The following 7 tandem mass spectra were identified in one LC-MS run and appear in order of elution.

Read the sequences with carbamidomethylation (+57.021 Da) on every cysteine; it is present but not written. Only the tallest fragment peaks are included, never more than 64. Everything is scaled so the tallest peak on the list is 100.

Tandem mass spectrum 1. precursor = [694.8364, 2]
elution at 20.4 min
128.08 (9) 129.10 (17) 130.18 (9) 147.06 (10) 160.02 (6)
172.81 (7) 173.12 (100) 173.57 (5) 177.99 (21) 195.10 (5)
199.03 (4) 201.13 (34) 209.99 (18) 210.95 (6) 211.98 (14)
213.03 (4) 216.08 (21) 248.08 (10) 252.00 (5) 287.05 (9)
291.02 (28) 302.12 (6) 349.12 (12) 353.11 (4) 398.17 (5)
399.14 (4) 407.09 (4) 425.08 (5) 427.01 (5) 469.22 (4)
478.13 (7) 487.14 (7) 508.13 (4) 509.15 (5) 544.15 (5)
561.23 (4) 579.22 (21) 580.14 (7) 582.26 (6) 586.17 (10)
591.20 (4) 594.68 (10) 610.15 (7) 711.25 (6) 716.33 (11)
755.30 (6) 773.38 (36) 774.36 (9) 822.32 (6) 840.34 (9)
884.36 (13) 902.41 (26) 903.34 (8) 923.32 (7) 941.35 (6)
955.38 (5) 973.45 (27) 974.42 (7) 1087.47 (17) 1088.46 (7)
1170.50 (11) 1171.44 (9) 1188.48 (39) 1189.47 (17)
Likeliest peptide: TVTNAEGHTETTK [99%]
Error: +0.2 ppm | Explained intensity: 65% | Measured neutral mass: 1387.658 Da
Explained peaks: 129.10 y1-H2O | 147.06 y1 | 173.12 a2 | 201.13 b2 | 248.08 y2 | 302.12 b3 | 349.12 y3 | 398.17 b4-H2O | 469.22 b5-H2O | 478.13 y4 | 544.15 y10++ | 561.23 y5-H2O | 579.22 y5 | 580.14 y5 13C | 594.68 y11++ | 716.33 y6 | 755.30 y7-H2O | 773.38 y7 | 774.36 y7 13C | 884.36 y8-H2O | 902.41 y8 | 903.34 y8 13C | 955.38 y9-H2O | 973.45 y9 | 974.42 y9 13C | 1087.47 y10 | 1088.46 y10 13C | 1170.50 y11-H2O | 1171.44 y11-H2O 13C | 1188.48 y11 | 1189.47 y11 13C

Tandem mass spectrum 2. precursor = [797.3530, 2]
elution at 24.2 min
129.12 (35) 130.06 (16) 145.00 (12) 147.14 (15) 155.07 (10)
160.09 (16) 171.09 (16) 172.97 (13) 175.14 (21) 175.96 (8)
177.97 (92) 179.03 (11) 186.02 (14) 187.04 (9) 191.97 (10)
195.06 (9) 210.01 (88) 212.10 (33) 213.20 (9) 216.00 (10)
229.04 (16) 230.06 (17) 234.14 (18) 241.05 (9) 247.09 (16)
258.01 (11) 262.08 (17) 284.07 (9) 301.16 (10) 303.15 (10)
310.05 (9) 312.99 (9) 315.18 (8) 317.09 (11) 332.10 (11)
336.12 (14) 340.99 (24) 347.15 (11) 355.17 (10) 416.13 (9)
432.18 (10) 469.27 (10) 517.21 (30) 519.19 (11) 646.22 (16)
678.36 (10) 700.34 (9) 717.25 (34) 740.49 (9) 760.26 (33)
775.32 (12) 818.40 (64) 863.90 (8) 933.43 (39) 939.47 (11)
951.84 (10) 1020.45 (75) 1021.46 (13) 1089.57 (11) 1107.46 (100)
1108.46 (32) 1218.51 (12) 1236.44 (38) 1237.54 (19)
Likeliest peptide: GDGQESSDTAETVAAR [99%]
Error: +0.0 ppm | Explained intensity: 49% | Measured neutral mass: 1592.691 Da
Explained peaks: 145.00 a2 | 155.07 b2-H2O | 172.97 b2 | 175.14 y1 | 212.10 b3-H2O | 229.04 y2-NH3 | 230.06 b3 | 317.09 y3 | 340.99 b4-NH3 | 416.13 y4 | 517.21 y5 | 646.22 y6 | 700.34 y7-NH3 | 717.25 y7 | 818.40 y8 | 933.43 y9 | 1020.45 y10 | 1021.46 y10 13C | 1107.46 y11 | 1108.46 y11 13C | 1218.51 y12-H2O | 1236.44 y12 | 1237.54 y12 13C

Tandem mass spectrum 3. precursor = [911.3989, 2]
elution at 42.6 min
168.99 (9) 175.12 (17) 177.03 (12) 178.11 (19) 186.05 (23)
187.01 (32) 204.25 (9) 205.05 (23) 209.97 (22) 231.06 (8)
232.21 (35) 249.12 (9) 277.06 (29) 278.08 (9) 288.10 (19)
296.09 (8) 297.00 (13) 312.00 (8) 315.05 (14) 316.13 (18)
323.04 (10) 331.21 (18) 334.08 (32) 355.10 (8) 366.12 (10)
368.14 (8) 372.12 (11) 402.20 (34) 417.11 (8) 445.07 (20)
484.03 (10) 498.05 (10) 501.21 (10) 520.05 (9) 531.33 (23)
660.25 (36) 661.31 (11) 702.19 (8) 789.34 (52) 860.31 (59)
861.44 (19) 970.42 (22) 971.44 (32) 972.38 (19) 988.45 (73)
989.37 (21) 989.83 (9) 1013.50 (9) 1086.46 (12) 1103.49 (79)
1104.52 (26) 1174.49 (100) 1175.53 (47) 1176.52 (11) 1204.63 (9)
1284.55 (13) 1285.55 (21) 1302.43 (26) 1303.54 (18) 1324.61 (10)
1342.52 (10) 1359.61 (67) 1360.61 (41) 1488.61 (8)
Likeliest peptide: EGFEGQADQAEEEAVGR [99%]
Error: +1.1 ppm | Explained intensity: 75% | Measured neutral mass: 1820.783 Da
Explained peaks: 168.99 b2-H2O | 175.12 y1 | 187.01 b2 | 232.21 y2 | 316.13 b3-H2O | 331.21 y3 | 334.08 b3 | 402.20 y4 | 445.07 b4-H2O | 520.05 b5 | 531.33 y5 | 660.25 y6 | 661.31 y6 13C | 702.19 b7-NH3 | 789.34 y7 | 860.31 y8 | 861.44 y8 13C | 970.42 y9-H2O | 971.44 y9-NH3 | 972.38 y9-NH3 13C | 988.45 y9 | 989.37 y9 13C | 1086.46 y10-NH3 | 1103.49 y10 | 1104.52 y10 13C | 1174.49 y11 | 1175.53 y11 13C | 1284.55 y12-H2O | 1285.55 y12-NH3 | 1302.43 y12 | 1303.54 y12 13C | 1342.52 y13-NH3 | 1359.61 y13 | 1360.61 y13 13C | 1488.61 y14

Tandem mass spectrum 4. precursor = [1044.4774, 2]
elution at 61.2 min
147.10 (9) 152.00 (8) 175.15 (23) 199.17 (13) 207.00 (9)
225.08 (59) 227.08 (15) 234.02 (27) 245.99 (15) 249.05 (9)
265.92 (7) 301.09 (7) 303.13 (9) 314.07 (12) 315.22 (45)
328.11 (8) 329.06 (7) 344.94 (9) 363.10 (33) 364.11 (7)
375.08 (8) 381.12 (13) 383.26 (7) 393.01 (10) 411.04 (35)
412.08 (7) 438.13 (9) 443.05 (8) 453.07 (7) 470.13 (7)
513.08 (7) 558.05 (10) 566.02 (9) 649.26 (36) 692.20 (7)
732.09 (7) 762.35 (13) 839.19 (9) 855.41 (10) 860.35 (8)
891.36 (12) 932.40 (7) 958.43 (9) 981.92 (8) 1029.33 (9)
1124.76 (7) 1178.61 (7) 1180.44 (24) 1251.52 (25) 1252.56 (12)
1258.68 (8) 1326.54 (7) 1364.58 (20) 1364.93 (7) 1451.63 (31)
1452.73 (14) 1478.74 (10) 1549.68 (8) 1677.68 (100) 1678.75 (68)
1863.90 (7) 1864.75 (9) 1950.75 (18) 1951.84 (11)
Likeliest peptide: HSWPESLACEELPVYDR [99%]
Error: -0.8 ppm | Explained intensity: 58% | Measured neutral mass: 2086.940 Da
Explained peaks: 175.15 y1 | 207.00 b2-H2O | 225.08 b2 | 383.26 a3 | 393.01 b3-H2O | 411.04 b3 | 412.08 b3 13C | 453.07 y3 | 649.26 y5 | 762.35 y6 | 839.19 y14++ | 891.36 y7 | 932.40 y15++ | 1180.44 y9 | 1251.52 y10 | 1252.56 y10 13C | 1326.54 b11 | 1364.58 y11 | 1451.63 y12 | 1452.73 y12 13C | 1677.68 y14 | 1678.75 y14 13C | 1863.90 y15 | 1864.75 y15 13C | 1950.75 y16 | 1951.84 y16 13C

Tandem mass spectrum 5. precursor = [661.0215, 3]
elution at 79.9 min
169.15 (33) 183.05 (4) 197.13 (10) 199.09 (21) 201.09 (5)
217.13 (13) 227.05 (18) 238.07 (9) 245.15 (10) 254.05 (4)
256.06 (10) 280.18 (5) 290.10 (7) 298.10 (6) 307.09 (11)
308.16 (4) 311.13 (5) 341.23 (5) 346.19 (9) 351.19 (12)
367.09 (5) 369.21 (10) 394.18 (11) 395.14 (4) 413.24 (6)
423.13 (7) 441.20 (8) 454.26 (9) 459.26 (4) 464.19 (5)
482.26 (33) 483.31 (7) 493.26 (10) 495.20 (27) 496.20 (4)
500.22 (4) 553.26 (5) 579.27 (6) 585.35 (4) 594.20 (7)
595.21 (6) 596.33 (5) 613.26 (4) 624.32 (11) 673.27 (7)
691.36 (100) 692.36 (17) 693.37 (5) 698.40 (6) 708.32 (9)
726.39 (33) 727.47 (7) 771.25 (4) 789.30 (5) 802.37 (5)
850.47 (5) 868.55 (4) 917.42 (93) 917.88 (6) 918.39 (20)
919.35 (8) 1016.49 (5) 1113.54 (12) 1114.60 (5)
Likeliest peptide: AAPASILPFPVPEPVTSCK [99%]
Error: +1.8 ppm | Explained intensity: 47% | Measured neutral mass: 1980.043 Da
Explained peaks: 290.10 y2-NH3 | 307.09 y2 | 311.13 b4 | 346.19 y6++ | 394.18 y3 | 459.26 y8++ | 493.26 b6-H2O | 495.20 y4 | 496.20 y4 13C | 594.20 y5 | 624.32 b7 | 673.27 y6-H2O | 691.36 y6 | 692.36 y6 13C | 802.37 y7-H2O | 850.47 b9-H2O | 868.55 b9 | 917.42 y8 | 1016.49 y9 | 1113.54 y10 | 1114.60 y10 13C

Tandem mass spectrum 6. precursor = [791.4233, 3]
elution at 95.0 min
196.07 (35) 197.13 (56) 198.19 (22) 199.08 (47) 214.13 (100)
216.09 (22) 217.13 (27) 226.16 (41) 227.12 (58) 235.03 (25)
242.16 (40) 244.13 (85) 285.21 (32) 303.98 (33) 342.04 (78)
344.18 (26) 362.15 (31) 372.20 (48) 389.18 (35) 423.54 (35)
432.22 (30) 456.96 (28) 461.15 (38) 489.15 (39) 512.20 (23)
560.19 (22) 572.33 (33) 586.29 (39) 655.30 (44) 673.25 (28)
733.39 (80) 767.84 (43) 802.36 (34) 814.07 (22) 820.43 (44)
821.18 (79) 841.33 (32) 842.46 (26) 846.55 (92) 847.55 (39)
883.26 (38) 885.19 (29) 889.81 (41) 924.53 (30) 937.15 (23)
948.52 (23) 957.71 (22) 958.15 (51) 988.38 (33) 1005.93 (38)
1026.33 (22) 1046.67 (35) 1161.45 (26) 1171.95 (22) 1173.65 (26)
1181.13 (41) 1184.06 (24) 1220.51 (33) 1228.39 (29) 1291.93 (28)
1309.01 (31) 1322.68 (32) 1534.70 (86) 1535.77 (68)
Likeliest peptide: QLFSGGTFPEDFSILFTIKPK [99%]
Error: +0.7 ppm | Explained intensity: 41% | Measured neutral mass: 2371.248 Da
Explained peaks: 214.13 a2 | 226.16 y2-H2O | 242.16 b2 | 244.13 y2 | 372.20 y3 | 389.18 b3 | 512.20 y13+++ | 586.29 y5 | 655.30 y11++ | 673.25 b7-H2O | 733.39 y6 | 767.84 y13++ | 820.43 b15++ | 841.33 y14++ | 846.55 y7 | 847.55 y7 13C | 1046.67 y9 | 1161.45 b11-H2O | 1534.70 y13 | 1535.77 y13 13C

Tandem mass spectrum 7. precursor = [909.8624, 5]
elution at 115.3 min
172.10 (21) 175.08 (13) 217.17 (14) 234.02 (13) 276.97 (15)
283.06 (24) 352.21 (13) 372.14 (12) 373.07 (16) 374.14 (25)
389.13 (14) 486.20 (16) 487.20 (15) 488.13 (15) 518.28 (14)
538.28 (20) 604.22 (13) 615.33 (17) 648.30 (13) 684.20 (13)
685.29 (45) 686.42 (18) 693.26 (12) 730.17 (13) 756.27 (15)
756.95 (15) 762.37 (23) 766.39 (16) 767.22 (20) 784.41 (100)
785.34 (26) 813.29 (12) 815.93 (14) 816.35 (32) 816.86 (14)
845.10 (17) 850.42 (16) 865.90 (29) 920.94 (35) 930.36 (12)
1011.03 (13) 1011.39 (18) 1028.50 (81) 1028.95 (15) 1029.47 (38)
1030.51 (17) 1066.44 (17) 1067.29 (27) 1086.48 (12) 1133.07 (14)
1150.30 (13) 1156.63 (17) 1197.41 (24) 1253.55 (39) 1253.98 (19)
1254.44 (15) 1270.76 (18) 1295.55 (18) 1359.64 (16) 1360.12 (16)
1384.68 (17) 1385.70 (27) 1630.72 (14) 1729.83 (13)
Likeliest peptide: LHTDAFVPGQPFELQFLVLENEYQVFVNNKPICQFAHR [90%]
Error: +0.4 ppm | Explained intensity: 43% | Measured neutral mass: 4544.276 Da
Explained peaks: 175.08 y1 | 234.02 b4++ | 352.21 b3 | 538.28 b5 | 685.29 b6 | 686.42 b6 13C | 766.39 b7-H2O | 784.41 b7 | 785.34 b7 13C | 816.35 y13++ | 1011.03 y16++ | 1028.50 y8 | 1066.44 b10 | 1156.63 y9 | 1197.41 y19++ or y29-H2O+++ | 1253.55 y20++ | 1270.76 y10 | 1359.64 y22++ | 1384.68 y11 | 1630.72 y13 | 1729.83 y14

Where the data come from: Protein cleavage by trypsin. Fragmentation type: HCD. Fragments were measured at unit resolution, so match them within 0.5 m/z.